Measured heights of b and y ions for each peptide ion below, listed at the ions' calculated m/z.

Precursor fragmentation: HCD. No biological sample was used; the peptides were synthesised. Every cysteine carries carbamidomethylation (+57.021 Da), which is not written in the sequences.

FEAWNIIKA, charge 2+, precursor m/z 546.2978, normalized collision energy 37
* <277.1183, 1.00> b2
* <218.1499, 0.77> y2
* <815.4774, 0.32> y7
* <331.2340, 0.30> y3
* <348.1554, 0.23> b3
* <558.3610, 0.21> y5
* <744.4403, 0.16> y6
* <444.3181, 0.10> y4
* <944.5200, 0.10> y8
* <648.2776, 0.07> b5
* <761.3617, 0.05> b6
* <534.2347, 0.03> b4

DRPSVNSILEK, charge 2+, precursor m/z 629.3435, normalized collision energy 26
* <571.8300, 1.00> y10^2
* <869.4476, 0.26> b8
* <982.5316, 0.26> b9
* <1111.5742, 0.23> b10
* <276.1554, 0.18> y2
* <147.1128, 0.17> y1
* <986.5517, 0.16> y9
* <389.2395, 0.14> y3
* <272.1353, 0.12> b2
* <756.3635, 0.08> b7
* <435.2274, 0.05> b8^2
* <491.7694, 0.05> b9^2
* <493.7795, 0.05> y9^2
* <378.6854, 0.04> b7^2
* <669.3315, 0.03> b6
* <502.3235, 0.02> y4
* <556.2908, 0.02> b10^2
* <703.3985, 0.02> y6
* <555.2885, 0.01> b5
* <589.3555, 0.01> y5

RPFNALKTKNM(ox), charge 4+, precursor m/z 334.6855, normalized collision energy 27
* <254.1611, 1.00> b2
* <401.2296, 0.38> b3
* <509.2388, 0.33> y4
* <637.3338, 0.27> y5
* <411.2311, 0.17> y7^2
* <280.0962, 0.14> y2
* <319.1705, 0.14> y5^2
* <468.2526, 0.12> y8^2
* <166.0532, 0.11> y1
* <515.2725, 0.11> b4
* <375.7126, 0.10> y6^2
* <408.1911, 0.08> y3
* <750.4178, 0.07> y6

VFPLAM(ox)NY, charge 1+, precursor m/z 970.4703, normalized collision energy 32
* <724.3334, 1.00> y6
* <443.1595, 0.32> y3
* <247.1441, 0.26> b2
* <296.1241, 0.18> y2
* <344.1969, 0.17> b3
* <514.1966, 0.17> y4
* <675.3535, 0.07> b6
* <182.0812, 0.04> y1
* <457.2809, 0.04> b4
* <627.2807, 0.04> y5
* <871.4019, 0.04> y7

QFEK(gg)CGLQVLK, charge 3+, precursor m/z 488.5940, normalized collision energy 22
* <657.4294, 1.00> y6
* <487.3239, 0.62> y4
* <147.1128, 0.39> y1
* <530.3026, 0.36> y8^2
* <600.4079, 0.31> y5
* <409.2336, 0.27> y7^2
* <817.4600, 0.26> y7
* <260.1969, 0.22> y2
* <594.8239, 0.20> y9^2
* <668.3581, 0.16> y10^2
* <647.3148, 0.15> b4
* <359.2653, 0.13> y3
* <404.1763, 0.09> b5^2
* <324.1610, 0.08> b4^2
* <602.7926, 0.08> b9^2
* <405.1768, 0.07> b3
* <329.2183, 0.05> y6^2
* <659.3347, 0.05> b10^2
* <244.1656, 0.04> y4^2
* <276.1343, 0.04> b2
* <300.7076, 0.04> y5^2
* <553.2584, 0.04> b8^2

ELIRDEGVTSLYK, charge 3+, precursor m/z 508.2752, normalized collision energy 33
* <611.3399, 1.00> y5
* <310.1761, 0.61> y2
* <640.8459, 0.45> y11^2
* <510.2922, 0.43> y4
* <584.3038, 0.30> y10^2
* <147.1128, 0.28> y1
* <423.2602, 0.21> y3
* <767.4298, 0.21> y7
* <243.1339, 0.15> b2
* <813.4101, 0.15> b7
* <710.4083, 0.13> y6
* <306.1736, 0.11> y5^2
* <697.3879, 0.07> y12^2
* <912.4785, 0.03> b8
* <355.7078, 0.02> y6^2
* <512.3191, 0.02> b4
* <627.3461, 0.02> b5
* <756.3887, 0.02> b6
* <896.4724, 0.02> y8
* <1011.4993, 0.02> y9
* <255.6497, 0.01> y4^2

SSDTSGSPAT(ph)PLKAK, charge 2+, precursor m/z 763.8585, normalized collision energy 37
* <556.3817, 1.00> y5
* <147.1128, 0.37> y1
* <218.1499, 0.32> y2
* <905.4856, 0.28> y8
* <175.0713, 0.25> b2
* <290.0983, 0.25> b3
* <346.2449, 0.24> y3
* <391.1460, 0.21> b4
* <1136.5712, 0.11> y11
* <535.1995, 0.09> b6
* <992.5176, 0.09> y9
* <622.2314, 0.08> b7
* <1049.5391, 0.08> y10
* <1237.6188, 0.08> y12

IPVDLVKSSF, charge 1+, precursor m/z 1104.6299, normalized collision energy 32
* <425.2395, 1.00> b4
* <538.3235, 0.46> b5
* <468.2453, 0.41> y4
* <637.3920, 0.38> b6
* <765.4869, 0.18> b7
* <852.5189, 0.14> b8
* <567.3137, 0.10> y5
* <211.1441, 0.08> b2
* <680.3978, 0.08> y6
* <795.4247, 0.07> y7
* <939.5510, 0.07> b9
* <991.5459, 0.07> y9
* <310.2125, 0.04> b3